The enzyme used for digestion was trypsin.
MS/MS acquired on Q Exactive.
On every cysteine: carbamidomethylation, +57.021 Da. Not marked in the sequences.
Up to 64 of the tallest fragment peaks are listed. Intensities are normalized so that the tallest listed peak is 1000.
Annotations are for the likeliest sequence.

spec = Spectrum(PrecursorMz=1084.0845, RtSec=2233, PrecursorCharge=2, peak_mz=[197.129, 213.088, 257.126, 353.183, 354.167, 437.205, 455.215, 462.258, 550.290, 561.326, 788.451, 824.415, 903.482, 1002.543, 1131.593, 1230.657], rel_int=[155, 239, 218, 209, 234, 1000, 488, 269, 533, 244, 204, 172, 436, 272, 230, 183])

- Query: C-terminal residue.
  Lysine (K)

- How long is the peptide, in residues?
  A total of 20 residues.

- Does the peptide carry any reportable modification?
  Yes, the peptide has cyclisation to pyroglutamate on the N-terminus.

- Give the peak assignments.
  y4: 462.258
y5 +V: 561.326
y8 +GGI: 788.451
y9 +D: 903.482
y10 +V: 1002.543
y11 +E: 1131.593
y12 +V: 1230.657
b3 +(-17.03)-QIE: 354.167
b4 +T: 455.215
b7 +LQQ: 824.415
b4-H2O: 437.205
b5-H2O: 550.290
a2: 197.129
internal-QQ: 257.126

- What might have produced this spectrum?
  (-17.03)-QIETLQQLVEVDGGIVSEVK (almost certain)

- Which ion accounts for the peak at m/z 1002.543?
  The signal at m/z 1002.543 is annotated y10: the last 10 residues (VDGGIVSEVK), charge 1+.

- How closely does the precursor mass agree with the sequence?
  The m/z calculates to 1084.0783, so the error is +5.8 ppm.